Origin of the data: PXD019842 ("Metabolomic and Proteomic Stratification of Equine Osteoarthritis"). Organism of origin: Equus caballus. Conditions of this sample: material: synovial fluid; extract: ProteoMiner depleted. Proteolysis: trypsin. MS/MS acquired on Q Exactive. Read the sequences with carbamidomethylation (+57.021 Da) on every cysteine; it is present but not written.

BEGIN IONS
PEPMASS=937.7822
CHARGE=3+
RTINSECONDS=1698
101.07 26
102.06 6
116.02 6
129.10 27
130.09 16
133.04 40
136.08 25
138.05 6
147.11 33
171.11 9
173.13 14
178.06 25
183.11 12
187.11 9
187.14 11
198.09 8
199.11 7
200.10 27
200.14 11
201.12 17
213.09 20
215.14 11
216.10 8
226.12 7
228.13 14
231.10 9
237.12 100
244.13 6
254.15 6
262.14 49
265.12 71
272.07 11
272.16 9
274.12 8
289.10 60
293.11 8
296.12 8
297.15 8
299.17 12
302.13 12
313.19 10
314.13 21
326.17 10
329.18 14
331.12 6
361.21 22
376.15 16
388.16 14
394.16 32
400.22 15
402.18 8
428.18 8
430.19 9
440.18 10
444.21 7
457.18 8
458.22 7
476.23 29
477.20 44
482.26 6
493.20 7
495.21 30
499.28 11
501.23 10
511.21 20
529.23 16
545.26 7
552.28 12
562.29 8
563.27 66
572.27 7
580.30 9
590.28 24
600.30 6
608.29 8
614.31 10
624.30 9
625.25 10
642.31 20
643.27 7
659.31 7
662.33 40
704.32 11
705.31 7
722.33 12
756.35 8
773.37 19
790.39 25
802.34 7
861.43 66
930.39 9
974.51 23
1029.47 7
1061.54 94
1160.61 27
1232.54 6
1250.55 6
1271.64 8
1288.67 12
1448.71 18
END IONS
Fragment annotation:
147.11 y1 +K
262.14 y2 +D
361.21 y3 +V
476.23 y4 +D
563.27 y5 +S
662.33 y6 +V
790.39 y7 +Q
861.43 y8 +A
974.51 y9 +L
1061.54 y10 +S
1160.61 y11 +V
1288.67 y12 +Q
1448.71 y13 +C
265.12 b2 +TY
394.16 b3 +E
495.21 b4 +T
608.29 b5 +I
722.33 b6 +N
1250.55 b12
129.10 y1-H2O
130.09 y1-NH3
244.13 y2-H2O
458.22 y4-H2O
545.26 y5-H2O
773.37 y7-NH3
1271.64 y12-NH3
376.15 b3-H2O
477.20 b4-H2O
590.28 b5-H2O
704.32 b6-H2O
705.31 b6-NH3
1232.54 b12-H2O
237.12 a2
580.30 a5
171.11 int(PT-CO)
173.13 int(SL-CO)
183.11 int(SL-H2O)
187.11 int(VS)
187.14 int(TI-CO)
198.09 int(GSA-H2O)
199.11 int(PT)
200.10 int(AQ)
200.14 int(IN-CO)
201.12 int(SL)
213.09 int(ET-H2O)
215.14 int(TI)
216.10 int(GSA)
228.13 int(IN)
231.10 int(ET)
254.15 int(SAI-H2O)
272.16 int(SAI)
274.12 int(IC)
289.10 int(CQ)
293.11 int(YE)
296.12 int(PTD-H2O)
299.17 int(AQV)
302.13 int(VSD)
313.19 int(LAQ)
314.13 int(PTD)
329.18 int(TIN)
331.12 int(DGSA)
388.16 int(CQV)
400.22 int(SLAQ)
402.18 int(ICQ)
428.18 int(NPTD)
430.19 int(QVSD)
529.23 int(PTDGSA)
101.07 immonium Q
102.06 immonium E
133.04 immonium C(cam)
136.08 immonium Y
Best match: TYETINPTDGSAICQVSLAQVSDVDK 99%
Theoretical neutral mass: 2810.3280 Da
Precursor error: -1.2 ppm
Matched intensity: 84%
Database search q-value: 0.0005
Measured neutral mass: 2810.325 Da